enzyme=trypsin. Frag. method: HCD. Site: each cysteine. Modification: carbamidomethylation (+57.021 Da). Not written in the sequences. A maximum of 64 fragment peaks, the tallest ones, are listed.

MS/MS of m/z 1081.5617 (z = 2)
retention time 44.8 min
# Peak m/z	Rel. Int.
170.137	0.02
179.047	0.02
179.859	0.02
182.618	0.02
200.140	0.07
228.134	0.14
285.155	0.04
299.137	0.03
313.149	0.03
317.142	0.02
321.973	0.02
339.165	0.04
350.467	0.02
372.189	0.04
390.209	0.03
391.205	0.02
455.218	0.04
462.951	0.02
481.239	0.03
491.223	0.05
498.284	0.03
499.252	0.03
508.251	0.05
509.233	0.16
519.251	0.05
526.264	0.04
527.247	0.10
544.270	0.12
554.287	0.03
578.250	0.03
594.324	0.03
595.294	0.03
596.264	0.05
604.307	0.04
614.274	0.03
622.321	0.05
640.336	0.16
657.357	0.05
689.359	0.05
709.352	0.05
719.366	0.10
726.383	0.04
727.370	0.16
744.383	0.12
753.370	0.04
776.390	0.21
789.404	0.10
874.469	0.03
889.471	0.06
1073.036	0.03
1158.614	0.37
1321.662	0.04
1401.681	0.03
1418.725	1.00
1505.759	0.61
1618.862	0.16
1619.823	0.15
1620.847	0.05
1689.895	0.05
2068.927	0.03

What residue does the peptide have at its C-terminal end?
Arginine, R.

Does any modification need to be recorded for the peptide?
Yes, report deamidation on Q18.

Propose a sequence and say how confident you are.
NLGSTALSPYPTAISGLQ(deam)SQR, 0.95

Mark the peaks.
390.209	y3+ +SQR
519.251	y4+ +Q(deam)
689.359	y6+ +GL
776.390	y7+ +S
889.471	y8+ +I
1158.614	y11+ +PTA
1321.662	y12+ +Y
1418.725	y13+ +P
1505.759	y14+ +S
1618.862	y15+ +L
1689.895	y16+ +A
228.134	b2+ +NL
285.155	b3+ +G
372.189	b4+ +S
544.270	b6+ +TA
657.357	b7+ +L
744.383	b8+ +S
1401.681	y13-NH3+
455.218	b5-H2O+
526.264	b6-H2O+
527.247	b6-NH3+
640.336	b7-NH3+
726.383	b8-H2O+
727.370	b8-NH3+
200.140	a2+
1073.036	prec-NH3++
317.142	GSTA internal

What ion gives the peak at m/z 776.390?
m/z 776.390 is identified as y7+, representing the last 7 residues (SGLQSQR), charge 1+.

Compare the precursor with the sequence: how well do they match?
A theoretical m/z of 1081.5580 puts the error at +3.4 ppm.